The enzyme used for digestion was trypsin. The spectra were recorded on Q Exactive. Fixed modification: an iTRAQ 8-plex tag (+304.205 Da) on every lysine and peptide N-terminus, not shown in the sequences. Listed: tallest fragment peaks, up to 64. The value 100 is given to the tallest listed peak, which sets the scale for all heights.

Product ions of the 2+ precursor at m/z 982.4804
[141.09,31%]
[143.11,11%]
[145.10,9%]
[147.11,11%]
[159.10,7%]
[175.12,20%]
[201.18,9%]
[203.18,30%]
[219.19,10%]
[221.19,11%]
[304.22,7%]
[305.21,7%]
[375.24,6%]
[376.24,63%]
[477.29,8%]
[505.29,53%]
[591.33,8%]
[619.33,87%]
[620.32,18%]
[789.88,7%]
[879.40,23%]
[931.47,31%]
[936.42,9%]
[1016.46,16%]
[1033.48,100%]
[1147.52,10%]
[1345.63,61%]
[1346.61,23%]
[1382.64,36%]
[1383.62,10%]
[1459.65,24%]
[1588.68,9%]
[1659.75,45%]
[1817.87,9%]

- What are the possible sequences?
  {"AENPTNPGPGGSGYWR": "99%"}

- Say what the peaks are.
  175.12 y_1, 305.21 intact tag, 376.24 b_1, 477.29 a_2, 505.29 b_2, 591.33 a_3, 619.33 b_3, 879.40 y_8, 931.47 b_6, 936.42 y_9, 1016.46 y_10-NH3, 1033.48 y_10, 1147.52 y_11, 1345.63 y_13, 1459.65 y_14, 1588.68 y_15

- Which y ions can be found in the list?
  y1, y8, y9, y10, y11, y13, y14 and y15.

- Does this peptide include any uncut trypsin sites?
  Zero.

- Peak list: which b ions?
  b1, b2, b3 and b6.